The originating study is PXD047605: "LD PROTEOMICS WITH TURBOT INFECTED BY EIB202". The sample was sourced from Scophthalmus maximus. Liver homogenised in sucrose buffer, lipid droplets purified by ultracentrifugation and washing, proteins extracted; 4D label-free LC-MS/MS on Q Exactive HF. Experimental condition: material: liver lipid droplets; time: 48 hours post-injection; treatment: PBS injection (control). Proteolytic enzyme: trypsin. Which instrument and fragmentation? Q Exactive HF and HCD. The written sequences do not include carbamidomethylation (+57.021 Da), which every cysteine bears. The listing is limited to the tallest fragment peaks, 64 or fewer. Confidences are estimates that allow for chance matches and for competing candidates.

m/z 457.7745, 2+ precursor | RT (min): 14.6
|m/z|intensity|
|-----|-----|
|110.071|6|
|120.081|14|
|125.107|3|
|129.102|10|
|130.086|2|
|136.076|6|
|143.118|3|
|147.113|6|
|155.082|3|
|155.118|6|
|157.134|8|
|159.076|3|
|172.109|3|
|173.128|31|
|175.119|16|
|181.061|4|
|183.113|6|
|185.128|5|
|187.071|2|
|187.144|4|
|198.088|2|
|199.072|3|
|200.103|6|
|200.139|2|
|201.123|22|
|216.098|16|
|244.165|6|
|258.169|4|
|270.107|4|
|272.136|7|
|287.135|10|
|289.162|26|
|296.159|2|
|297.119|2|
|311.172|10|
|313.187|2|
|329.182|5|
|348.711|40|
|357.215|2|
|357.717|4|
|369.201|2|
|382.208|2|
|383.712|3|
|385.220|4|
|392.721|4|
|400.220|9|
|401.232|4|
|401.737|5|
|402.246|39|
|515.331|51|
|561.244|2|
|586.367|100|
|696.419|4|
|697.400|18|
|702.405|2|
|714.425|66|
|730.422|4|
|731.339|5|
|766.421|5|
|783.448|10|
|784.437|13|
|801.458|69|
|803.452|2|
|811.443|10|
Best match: LSQALINR 0.99
Mods: none
Error: -0.1 ppm
Assigned peaks: 586.367 (y5) | 801.458 (y7) | 714.425 (y6) | 515.331 (y4) | 402.246 (y3) | 173.128 (a2) | 289.162 (y2) | 201.123 (b2) | 697.400 (y6-NH3) | 216.098 (int. SQ) | 175.119 (y1) | 784.437 (y7-NH3) | 311.172 (b3-H2O) | 783.448 (y7-H2O) | 287.135 (int. SQA) | 400.220 (b4) | 157.134 (int. AL-CO) | 272.136 (y2-NH3) | 200.103 (int. QA) | 183.113 (b2-H2O) | 329.182 (b3) | 185.128 (int. AL) | 401.232 (y7(2+)) | 392.721 (y7-NH3(2+)) | 385.220 (y3-NH3) | 258.169 (y4(2+)) | 357.717 (y6(2+)) | 172.109 (int. QA-CO) | 313.187 (int. QAL) | 198.088 (int. SQ-H2O) | 382.208 (b4-H2O)